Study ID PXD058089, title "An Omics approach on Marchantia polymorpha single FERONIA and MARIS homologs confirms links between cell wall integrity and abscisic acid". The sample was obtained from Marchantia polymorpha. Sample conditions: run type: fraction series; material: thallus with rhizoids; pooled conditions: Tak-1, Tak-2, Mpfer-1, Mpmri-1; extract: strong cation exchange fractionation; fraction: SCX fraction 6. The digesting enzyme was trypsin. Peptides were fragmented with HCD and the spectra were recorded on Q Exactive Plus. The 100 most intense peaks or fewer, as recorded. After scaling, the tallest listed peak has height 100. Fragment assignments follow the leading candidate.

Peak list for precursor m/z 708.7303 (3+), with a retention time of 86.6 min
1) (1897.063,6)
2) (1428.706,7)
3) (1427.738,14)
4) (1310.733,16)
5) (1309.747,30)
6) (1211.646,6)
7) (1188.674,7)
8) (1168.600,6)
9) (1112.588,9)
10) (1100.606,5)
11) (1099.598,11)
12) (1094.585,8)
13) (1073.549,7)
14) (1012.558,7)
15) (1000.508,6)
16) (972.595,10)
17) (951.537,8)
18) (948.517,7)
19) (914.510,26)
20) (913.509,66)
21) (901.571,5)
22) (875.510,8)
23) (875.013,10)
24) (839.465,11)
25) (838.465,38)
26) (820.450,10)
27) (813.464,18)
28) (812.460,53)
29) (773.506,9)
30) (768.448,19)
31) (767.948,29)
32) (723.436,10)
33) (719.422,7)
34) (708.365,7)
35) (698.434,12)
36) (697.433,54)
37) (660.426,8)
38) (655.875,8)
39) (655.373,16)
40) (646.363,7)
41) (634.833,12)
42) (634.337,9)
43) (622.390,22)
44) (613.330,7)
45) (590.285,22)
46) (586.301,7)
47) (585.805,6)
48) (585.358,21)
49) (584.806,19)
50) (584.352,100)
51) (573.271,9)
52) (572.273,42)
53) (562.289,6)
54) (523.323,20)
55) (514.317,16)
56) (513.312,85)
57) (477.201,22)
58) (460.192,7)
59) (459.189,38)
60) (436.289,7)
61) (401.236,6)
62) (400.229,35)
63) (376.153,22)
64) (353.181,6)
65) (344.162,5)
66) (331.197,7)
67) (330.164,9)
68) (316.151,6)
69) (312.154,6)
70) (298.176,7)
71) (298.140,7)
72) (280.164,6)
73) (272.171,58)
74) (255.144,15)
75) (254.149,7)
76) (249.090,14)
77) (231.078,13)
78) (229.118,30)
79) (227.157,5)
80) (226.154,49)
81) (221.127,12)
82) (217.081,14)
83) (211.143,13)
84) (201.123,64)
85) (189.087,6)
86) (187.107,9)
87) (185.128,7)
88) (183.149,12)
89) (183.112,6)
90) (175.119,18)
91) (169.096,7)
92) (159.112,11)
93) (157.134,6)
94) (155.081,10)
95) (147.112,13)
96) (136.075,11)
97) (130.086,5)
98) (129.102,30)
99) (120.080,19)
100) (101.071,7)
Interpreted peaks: 584.352 is y5, 513.312 is y4, 913.509 is y8, 201.123 is a2, 272.171 is y2, 697.433 is y6, 812.460 is y7, 226.154 is PK internal, 572.273 is b5-H2O, 459.189 is b4-H2O, 400.229 is y3, 229.118 is b2, 1309.747 is y12, 767.948 is y14^2, 914.510 is y8 M+1, 622.390 is PKPLSV internal, 590.285 is b5, 477.201 is b4, 376.153 is b3, 585.358 is y5 M+1, 523.323 is PKPLS internal, 768.448 is y14^2 M+1, 813.464 is y7 M+1, 175.119 is y1, 514.317 is y4 M+1, 655.373 is y12^2, 255.144 is y2-NH3, 249.090 is M[Oxidation]T internal, 1427.738 is b13, 217.081 is TD internal, 211.143 is LP internal, 231.078 is M[Oxidation]T-H2O internal, 183.149 is LP-CO internal, 698.434 is y6 M+1, 159.112 is SV-CO internal, 1099.598 is y10, 875.013 is y16^2, 573.271 is b5-H2O M+1, 330.164 is TDL internal, 1112.588 is b10, 187.107 is SV internal, 1094.585 is b10-H2O, 875.510 is y16^2 M+1, 655.875 is y12^2 M+1, 460.192 is b4-H2O M+1, 436.289 is LPKP internal, 169.096 is SV-H2O internal, 646.363 is y12-H2O^2, 185.128 is LA internal, 101.071 is Q immonium, 298.176 is PLS internal, 719.422 is y13^2, 298.140 is VTD-H2O internal, 562.289 is a5, 312.154 is b3-CH4SO, 189.087 is TD-CO internal, 280.164 is PLS-H2O internal, 157.134 is LA-CO internal, 316.151 is VTD internal, 401.236 is LSVT internal, 227.157 is PK internal M+1, 1100.606 is y10 M+1
Call: DLM[Oxidation]TLPKPLSVTDLALQPR [0.99]
Elemental formula: C94H162N24O29S; Theoretical neutral mass: 2123.1660 Da; Matched intensity: 77%; Backbone bonds with an ion: 16 of 18; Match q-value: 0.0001; Precursor neutral mass: 2123.169 Da; Order taken from the database: D1-L2, P8-L9